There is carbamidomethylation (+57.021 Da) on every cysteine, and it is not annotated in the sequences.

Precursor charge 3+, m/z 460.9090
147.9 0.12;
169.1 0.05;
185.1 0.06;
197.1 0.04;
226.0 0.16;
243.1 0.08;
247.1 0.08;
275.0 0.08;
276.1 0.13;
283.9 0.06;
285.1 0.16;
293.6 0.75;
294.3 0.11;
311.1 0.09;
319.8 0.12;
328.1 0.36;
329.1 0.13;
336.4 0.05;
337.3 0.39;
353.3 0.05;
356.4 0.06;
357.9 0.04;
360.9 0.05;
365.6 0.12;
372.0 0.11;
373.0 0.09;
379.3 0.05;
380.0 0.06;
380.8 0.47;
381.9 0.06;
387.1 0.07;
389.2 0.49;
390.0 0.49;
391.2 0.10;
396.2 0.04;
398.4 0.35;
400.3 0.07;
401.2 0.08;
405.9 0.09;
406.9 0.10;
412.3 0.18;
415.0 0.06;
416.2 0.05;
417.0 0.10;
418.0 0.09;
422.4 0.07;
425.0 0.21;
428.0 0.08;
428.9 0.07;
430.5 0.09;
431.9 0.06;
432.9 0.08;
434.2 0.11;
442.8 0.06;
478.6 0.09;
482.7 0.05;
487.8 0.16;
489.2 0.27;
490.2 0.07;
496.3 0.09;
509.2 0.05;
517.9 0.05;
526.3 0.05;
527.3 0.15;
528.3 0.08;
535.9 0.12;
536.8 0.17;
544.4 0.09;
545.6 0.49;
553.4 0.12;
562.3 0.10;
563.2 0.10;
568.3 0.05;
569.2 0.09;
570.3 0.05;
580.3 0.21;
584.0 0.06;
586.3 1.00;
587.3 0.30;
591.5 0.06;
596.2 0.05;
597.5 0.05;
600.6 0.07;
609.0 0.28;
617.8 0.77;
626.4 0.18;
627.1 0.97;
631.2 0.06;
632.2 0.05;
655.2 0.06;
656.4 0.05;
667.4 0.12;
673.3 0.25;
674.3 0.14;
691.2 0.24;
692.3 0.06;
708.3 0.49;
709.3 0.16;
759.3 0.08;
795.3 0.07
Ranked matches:
* KYNSSKSPVNKE: confident, 99%
Molecular formula: C59H97N17O21 | Theoretical neutral mass: 1379.7045 Da | Explained intensity: 50% | Bond coverage: 9 of 11 | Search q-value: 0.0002 | Protein: Eukaryotic translation initiation factor 4 gamma (tif471, Q10475) | Protein's organism: Schizosaccharomyces pombe | Observed mass: 1379.705 Da | Order not fixed by the main ion series: N3-S5
Assignments:
* 276.1 = y2
* 293.6 = y5(2+)
* 337.3 = y6(2+)
* 389.2 = b3-NH3 or b7-H2O(2+)
* 398.4 = b7(2+)
* 401.2 = y7(2+)
* 489.2 = y4
* 490.2 = y4 13C
* 496.3 = b9(2+)
* 544.4 = b10-H2O(2+)
* 545.6 = y10(2+)
* 553.4 = b10(2+)
* 569.2 = y5-NH3
* 580.3 = b5
* 586.3 = y5
* 587.3 = y5 13C
* 617.8 = b11(2+)
* 627.1 = y11(2+)
* 673.3 = y6
* 674.3 = y6 13C
* 708.3 = b6
* 709.3 = b6 13C
* 795.3 = b7

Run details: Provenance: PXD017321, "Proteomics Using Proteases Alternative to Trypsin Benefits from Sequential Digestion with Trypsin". organism=Schizosaccharomyces pombe OY26. Sample details: strain: oy26; material: whole cell lysate; extract: in-gel digest with GluC. Peptides were produced with Glu-C as the protease. Acquisition: CID on LTQ Orbitrap Elite. Fragment tolerance: 0.5 m/z.